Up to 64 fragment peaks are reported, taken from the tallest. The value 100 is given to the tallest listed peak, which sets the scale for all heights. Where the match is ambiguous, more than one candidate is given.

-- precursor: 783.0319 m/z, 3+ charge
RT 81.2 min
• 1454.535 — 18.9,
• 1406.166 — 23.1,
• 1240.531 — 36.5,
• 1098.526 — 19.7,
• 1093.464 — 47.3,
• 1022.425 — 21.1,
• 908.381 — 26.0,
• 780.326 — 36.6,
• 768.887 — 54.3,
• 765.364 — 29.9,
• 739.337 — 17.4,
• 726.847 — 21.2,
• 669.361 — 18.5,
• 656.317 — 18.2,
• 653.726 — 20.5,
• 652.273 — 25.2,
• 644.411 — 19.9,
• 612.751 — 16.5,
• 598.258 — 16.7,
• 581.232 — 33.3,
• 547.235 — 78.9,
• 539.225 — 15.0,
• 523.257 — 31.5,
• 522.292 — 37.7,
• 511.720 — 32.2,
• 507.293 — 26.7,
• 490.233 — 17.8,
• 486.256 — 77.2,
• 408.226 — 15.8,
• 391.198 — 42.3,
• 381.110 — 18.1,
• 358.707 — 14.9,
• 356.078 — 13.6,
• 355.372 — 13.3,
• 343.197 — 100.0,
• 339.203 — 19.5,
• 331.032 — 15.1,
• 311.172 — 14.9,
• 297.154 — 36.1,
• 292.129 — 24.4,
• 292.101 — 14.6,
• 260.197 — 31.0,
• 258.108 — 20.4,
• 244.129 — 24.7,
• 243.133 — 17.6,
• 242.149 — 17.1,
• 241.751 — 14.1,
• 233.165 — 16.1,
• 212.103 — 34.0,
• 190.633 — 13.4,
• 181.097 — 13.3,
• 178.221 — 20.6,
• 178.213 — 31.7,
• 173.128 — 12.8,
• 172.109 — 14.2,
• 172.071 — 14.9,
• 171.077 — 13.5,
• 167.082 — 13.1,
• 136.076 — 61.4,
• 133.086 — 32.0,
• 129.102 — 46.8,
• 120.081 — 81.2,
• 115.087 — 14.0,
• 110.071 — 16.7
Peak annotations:
y3+ +PNL	343.197
y4+ +M[Oxidation]	490.233
b5+	581.232
b6+ +A	652.273
b7+ +Q	780.326
b8+ +Q	908.381
b9+ +N	1022.425
b9++	511.720
b10+ +A	1093.464
b10++	547.235
b11+ +F	1240.531
a2+	172.109
int YQV	391.198
immonium H	110.071
immonium F	120.081
immonium Y	136.076
Possible identities:
1. AQHDEAQQNAFYQVLNM[Oxidation]PNL, probability 0.90
Precursor mass error: +1.7 ppm | Cleavages seen: 9 of 19 | Source protein: Immunoglobulin G-binding protein A (spa, P38507) | Stretches of unproven order: A1-E5, Y12-N16, P18-L20

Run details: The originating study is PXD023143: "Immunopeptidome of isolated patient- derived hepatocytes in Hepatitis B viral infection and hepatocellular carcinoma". The sample was taken from Homo sapiens. Conditions of this sample: extract: HLA-I bound peptides (immunoprecipitation). Enzyme field: none; sample not digested. Spectra from Orbitrap Fusion Lumos, fragmentation method HCD.